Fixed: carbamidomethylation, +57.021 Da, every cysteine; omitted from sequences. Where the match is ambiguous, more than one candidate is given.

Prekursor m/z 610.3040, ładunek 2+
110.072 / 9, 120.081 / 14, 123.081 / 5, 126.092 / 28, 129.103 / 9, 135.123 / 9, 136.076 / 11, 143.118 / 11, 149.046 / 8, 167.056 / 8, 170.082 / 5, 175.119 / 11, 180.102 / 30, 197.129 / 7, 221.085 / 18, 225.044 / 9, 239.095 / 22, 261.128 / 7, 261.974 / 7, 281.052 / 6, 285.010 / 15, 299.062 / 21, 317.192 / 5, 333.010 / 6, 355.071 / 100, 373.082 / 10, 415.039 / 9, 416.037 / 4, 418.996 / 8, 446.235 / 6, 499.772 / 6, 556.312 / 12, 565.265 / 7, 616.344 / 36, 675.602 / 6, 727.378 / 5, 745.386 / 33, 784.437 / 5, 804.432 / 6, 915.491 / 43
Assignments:
m/z 175.119: y1 +R
m/z 317.192: y3 +AA
m/z 446.235: y4 +E
m/z 616.344: y6 +GL
m/z 745.386: y7 +E
m/z 261.128: b2 +LM[Oxidation]
m/z 727.378: y7-H2O
m/z 197.129: b2-CH4SO
Candidates:
  LM[Oxidation]K[Malonyl]EGLEAAR - 99%
Modified residues: oxidation on M2 and malonylation on K3; Monoisotopic mass: 1218.5914 Da; Precursor mass error: +1.6 ppm; Explained intensity: 19%; Protein: Betaine--homocysteine S-methyltransferase 1 (Bhmt, O35490); Position in protein: 230-239; Protein's organism: Mus musculus; Neutral mass: 1218.593 Da; Order not fixed by the main ion series: L1-M2, G5-L6

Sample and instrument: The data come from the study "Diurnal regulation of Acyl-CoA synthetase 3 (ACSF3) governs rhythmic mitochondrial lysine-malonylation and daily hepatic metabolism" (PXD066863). The sample was obtained from Mus musculus. The study asks how the mitochondrial enzyme ACSF3 drives daily rhythms of protein lysine malonylation and hepatic metabolism. Livers from control shRNA and Acsf3 knockdown mice were collected around the clock, spiked with a common heavy SILAC liver reference, and malonylated peptides were enriched and quantified. Proteins were proteolysed with trypsin. Which instrument and fragmentation? Orbitrap Exploris 480 and HCD.